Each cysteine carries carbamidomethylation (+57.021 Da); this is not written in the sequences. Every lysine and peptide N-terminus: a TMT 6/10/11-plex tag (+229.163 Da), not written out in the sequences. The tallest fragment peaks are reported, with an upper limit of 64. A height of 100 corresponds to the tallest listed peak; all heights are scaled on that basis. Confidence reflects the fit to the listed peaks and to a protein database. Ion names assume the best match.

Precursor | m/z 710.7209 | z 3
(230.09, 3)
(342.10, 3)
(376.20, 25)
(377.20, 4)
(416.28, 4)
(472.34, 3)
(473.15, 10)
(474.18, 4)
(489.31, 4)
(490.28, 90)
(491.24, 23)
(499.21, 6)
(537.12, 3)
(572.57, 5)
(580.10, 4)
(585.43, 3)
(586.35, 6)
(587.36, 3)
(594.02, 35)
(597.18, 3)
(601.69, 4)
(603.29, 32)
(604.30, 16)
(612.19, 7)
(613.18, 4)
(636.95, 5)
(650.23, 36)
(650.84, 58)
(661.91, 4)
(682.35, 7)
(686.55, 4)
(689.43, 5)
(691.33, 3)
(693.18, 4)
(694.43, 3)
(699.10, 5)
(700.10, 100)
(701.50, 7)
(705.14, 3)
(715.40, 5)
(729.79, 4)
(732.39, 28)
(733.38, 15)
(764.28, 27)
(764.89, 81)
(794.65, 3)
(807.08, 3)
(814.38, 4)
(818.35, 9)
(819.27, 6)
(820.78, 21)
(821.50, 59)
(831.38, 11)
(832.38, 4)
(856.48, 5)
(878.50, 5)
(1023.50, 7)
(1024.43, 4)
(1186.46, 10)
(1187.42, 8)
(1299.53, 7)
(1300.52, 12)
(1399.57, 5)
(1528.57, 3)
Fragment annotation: 376.20 (y1) | 377.20 (y1 isotope) | 416.28 (y5^2+) | 473.15 (y2-NH3 or y6^2+) | 490.28 (y2) | 491.24 (y2 isotope) | 499.21 (b3-H3PO4) | 586.35 (y3-NH3) | 587.36 (y3-NH3 isotope) | 594.02 (b8^2+) | 597.18 (b3) | 603.29 (y3) | 604.30 (y3 isotope) | 650.23 (b9^2+) | 700.10 (b10^2+) | 732.39 (y4) | 733.38 (y4 isotope) | 764.28 (b11^2+) | 814.38 (y5-NH3) | 820.78 (b12^2+) | 831.38 (y5) | 832.38 (y5 isotope) | 1023.50 (b7) | 1024.43 (b7 isotope) | 1186.46 (b8) | 1187.42 (b8 isotope) | 1299.53 (b9) | 1300.52 (b10-H3PO4)
Plausible peptides:
  S(ph)SLLPTDYLVEINK (about even)
  SS(ph)LLPTDYLVEINK (about even)
  SSLLPT(ph)DYLVEINK (less likely)
The fragments leave the site open.
Protein's organism: Homo sapiens
Neutral mass: 2129.141 Da

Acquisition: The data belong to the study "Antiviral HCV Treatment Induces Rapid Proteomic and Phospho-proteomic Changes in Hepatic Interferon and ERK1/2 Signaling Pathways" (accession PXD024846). Sampled organism(s): Homo sapiens. Sample conditions: material: liver biopsy; clinical group: chronic hepatitis C virus infection; treatment: before and after direct-acting antiviral therapy mixed in TMT plex. These spectra were measured on Orbitrap Fusion. Expect fragment mass errors of up to 0.5 m/z.